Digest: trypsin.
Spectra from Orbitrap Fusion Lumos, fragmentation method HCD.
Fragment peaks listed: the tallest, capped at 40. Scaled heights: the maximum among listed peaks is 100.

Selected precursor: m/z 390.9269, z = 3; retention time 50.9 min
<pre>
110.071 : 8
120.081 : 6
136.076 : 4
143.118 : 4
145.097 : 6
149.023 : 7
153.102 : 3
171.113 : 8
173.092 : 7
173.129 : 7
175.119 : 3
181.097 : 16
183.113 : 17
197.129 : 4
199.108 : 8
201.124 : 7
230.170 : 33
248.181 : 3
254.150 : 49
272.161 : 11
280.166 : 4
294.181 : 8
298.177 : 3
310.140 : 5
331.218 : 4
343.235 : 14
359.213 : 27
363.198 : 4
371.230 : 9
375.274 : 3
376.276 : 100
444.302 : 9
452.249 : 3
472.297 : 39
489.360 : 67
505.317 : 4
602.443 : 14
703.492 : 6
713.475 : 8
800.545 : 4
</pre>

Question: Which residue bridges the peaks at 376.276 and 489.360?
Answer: Difference 113.084, in line with leucine or isoleucine (L/I) (residue mass 113.084).

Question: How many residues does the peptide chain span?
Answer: Residue count: 9.

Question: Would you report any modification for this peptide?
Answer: Yes, the peptide carries a TMT 6/10/11-plex tag on K9.

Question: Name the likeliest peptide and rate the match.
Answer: VTAVPTLLK(tmt) (secure)

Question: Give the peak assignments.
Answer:
- 376.276: y1
- 489.360: y2
- 602.443: y3
- 703.492: y4
- 800.545: y5
- 201.124: b2
- 272.161: b3
- 371.230: b4
- 183.113: b2-H2O
- 254.150: b3-H2O
- 173.129: a2
- 343.235: a4
- 143.118: AV-CO internal
- 145.097: TA-CO internal
- 171.113: AV internal
- 173.092: TA internal
- 181.097: PT-H2O internal
- 197.129: VP internal
- 199.108: PT internal
- 280.166: VPT-H2O internal
- 298.177: VPT internal
- 230.170: tag ion

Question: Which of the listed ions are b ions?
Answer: b2, b3 and b4.